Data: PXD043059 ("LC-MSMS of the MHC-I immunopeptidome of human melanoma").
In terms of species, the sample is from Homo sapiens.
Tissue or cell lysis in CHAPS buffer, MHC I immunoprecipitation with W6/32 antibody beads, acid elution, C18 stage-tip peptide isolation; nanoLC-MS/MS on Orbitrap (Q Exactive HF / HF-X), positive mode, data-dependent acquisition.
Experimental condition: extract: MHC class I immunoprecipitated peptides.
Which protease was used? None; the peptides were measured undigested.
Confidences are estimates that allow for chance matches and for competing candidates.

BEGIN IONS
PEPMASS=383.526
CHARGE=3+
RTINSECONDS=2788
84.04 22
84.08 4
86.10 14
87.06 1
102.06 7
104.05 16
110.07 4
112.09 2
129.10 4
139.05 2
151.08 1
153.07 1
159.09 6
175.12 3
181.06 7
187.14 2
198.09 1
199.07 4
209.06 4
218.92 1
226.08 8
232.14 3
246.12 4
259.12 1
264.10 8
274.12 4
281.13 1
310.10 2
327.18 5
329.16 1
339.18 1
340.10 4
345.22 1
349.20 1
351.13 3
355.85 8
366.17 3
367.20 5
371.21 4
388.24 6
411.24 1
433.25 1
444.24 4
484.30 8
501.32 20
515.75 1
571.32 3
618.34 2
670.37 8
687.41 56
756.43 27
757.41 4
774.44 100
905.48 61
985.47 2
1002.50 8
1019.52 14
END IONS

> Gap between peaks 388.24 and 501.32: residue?
That is a gap of 113.08, so it matches leucine or isoleucine (L/I) (residue mass 113.08).

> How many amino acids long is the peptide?
A total of 9 residues.

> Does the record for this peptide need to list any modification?
No.

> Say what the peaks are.
  175.12 y1
  232.14 y2
  388.24 y3
  501.32 y4
  687.41 y5
  774.44 y6
  905.48 y7
  1019.52 y8
  371.21 y3-NH3
  484.30 y4-NH3
  670.37 y5-NH3
  756.43 y6-H2O
  757.41 y6-NH3
  444.24 y7-H2O++
  1002.50 y8-NH3
  226.08 b2-H2O
  102.06 a1
  246.12 internal-SW-CO
  274.12 internal-SW
  84.04 Imm-E-H2O
  86.10 Imm-L/I
  87.06 Imm-N
  104.05 Imm-M
  112.09 Imm-R-NH3
  159.09 Imm-W

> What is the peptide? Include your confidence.
ENMSWIRGR
How sure: confident, 99%

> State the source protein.
Ankyrin repeat domain-containing protein 13A (ANKRD13A, Q8IZ07), residues 165 to 173.

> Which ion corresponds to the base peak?
At m/z 774.44 the ion is y6, which denotes the last 6 residues (SWIRGR), charge 1+.

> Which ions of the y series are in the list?
y1, y2, y3, y4, y5, y6, y7 and y8.